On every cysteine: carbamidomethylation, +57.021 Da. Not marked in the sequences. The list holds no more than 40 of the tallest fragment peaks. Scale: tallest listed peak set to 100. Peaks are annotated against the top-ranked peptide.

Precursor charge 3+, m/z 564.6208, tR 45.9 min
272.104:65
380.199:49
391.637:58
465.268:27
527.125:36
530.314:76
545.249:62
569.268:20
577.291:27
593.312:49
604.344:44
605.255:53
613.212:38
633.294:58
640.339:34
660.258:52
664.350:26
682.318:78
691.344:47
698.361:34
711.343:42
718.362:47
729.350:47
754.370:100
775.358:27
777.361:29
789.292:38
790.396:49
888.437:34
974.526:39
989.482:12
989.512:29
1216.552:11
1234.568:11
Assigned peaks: 605.255 y5, 775.358 y7 +GI, 888.437 y8 +L, 989.482 y9 +T, 754.370 y13++, 974.526 b9, 593.312 b11-NH3++
Proposed peptide: IAFKNETLGIDDNNK, probability 90%
Formula: C73H118N20O26 | Theoretical neutral mass: 1690.8526 Da | Precursor mass error: -7.1 ppm | Explained intensity: 22% | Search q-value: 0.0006 | Precursor neutral mass: 1690.841 Da

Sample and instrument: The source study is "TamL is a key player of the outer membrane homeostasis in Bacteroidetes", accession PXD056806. Sample species: Flavobacterium johnsoniae. Sample conditions: medium: CYE medium. Proteins were subjected to digestion with trypsin. Recorded on timsTOF Pro.